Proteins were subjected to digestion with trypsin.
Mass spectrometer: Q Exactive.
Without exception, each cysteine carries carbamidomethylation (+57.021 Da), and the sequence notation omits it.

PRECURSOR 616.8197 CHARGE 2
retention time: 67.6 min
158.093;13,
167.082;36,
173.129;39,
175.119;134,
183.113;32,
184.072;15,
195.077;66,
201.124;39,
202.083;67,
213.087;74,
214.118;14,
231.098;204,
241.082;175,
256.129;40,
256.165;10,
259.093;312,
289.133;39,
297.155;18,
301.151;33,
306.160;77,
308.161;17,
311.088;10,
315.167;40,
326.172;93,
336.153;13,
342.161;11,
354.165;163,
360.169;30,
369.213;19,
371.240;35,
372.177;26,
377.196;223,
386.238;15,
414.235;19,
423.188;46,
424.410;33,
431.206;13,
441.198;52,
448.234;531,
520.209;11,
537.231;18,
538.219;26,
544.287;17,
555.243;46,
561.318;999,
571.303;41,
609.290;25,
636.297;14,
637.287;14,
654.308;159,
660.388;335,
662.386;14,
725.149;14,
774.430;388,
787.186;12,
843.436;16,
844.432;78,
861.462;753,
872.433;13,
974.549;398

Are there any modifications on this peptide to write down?
No.

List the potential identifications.
EELSNVLAAMR
How sure: 99%

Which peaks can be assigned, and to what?
175.119 y_1 | 306.160 y_2 | 377.196 y_3 | 448.234 y_4 | 561.318 y_5 | 660.388 y_6 | 774.430 y_7 | 861.462 y_8 | 974.549 y_9 | 259.093 b_2 | 372.177 b_3 | 158.093 y_1-NH3 | 289.133 y_2-NH3 | 360.169 y_3-NH3 | 431.206 y_4-NH3 | 544.287 y_5-NH3 | 844.432 y_8-NH3 | 241.082 b_2-H2O | 354.165 b_3-H2O | 441.198 b_4-H2O | 555.243 b_5-H2O | 654.308 b_6-H2O | 231.098 a_2 | 173.129 internal LS-CO | 183.113 internal LS-H2O | 184.072 internal SN-H2O | 201.124 internal LS | 202.083 internal SN | 214.118 internal NV | 256.165 internal LAA | 297.155 internal LSN-H2O | 301.151 internal SNV | 315.167 internal LSN | 414.235 internal LSNV

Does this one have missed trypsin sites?
It has none.

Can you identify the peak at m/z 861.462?
What appears at m/z 861.462 is y_8, namely the last 8 residues (SNVLAAMR), charge 1+.